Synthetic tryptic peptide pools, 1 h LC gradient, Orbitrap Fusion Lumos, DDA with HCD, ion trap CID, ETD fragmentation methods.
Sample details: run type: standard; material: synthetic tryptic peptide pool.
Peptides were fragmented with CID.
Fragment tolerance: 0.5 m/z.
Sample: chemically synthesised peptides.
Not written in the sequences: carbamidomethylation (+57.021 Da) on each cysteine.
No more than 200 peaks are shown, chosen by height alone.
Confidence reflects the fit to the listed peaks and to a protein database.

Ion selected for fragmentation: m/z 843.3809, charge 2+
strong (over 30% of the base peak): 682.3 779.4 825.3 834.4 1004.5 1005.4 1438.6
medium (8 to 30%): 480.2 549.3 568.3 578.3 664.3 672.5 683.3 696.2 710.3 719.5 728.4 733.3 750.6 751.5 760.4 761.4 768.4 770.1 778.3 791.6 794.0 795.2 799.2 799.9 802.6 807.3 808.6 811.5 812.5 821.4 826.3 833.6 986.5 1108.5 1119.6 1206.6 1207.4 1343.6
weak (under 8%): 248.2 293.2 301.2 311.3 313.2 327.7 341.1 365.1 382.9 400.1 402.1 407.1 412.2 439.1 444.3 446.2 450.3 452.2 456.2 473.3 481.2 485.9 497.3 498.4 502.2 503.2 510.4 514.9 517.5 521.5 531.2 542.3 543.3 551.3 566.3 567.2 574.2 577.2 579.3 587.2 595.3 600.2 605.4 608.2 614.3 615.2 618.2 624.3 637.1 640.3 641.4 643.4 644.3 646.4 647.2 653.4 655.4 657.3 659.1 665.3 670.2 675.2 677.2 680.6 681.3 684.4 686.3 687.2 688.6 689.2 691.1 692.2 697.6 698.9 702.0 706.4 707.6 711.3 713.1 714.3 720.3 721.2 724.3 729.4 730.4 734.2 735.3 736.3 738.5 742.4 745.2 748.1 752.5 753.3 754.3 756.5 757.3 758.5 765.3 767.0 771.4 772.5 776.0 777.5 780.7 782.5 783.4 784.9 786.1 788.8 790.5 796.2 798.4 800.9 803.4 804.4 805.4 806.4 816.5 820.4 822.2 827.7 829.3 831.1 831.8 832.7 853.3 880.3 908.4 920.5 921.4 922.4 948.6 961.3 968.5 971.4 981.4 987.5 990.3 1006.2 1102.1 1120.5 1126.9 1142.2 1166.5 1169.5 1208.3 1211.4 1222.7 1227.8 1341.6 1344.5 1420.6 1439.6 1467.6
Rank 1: PSSAHSDPESLGGTDTK
Reliability: 99%
Next best: none found
Formula: C68H108N20O30
Calculated monoisotopic mass: 1684.7540 Da
Intensity explained: 38%
Cleavages seen: 9 of 16
Precursor neutral mass: 1684.747 Da
Termini: one end was not made by the enzyme
Fragment ions: 248.2 y2, 452.2 a5, 480.2 b5, 481.2 b5 isotope, 549.3 b6-H2O, 567.2 b6, 578.3 y6, 579.3 y6 isotope, 664.3 b7-H2O, 665.3 b7-H2O isotope, 672.5 y13 2+, 682.3 b7, 683.3 b7 isotope, 751.5 y15 2+, 760.4 y8-H2O, 778.3 y8, 779.4 b8, 834.4 precursor-H2O 2+, 908.4 b9, 986.5 y10-H2O, 1004.5 y10, 1005.4 y10 isotope, 1108.5 b11, 1119.6 y11, 1120.5 y11 isotope, 1206.6 y12, 1207.4 y12 isotope, 1343.6 y13, 1344.5 y13 isotope, 1420.6 b15-H2O, 1438.6 b15, 1439.6 b15 isotope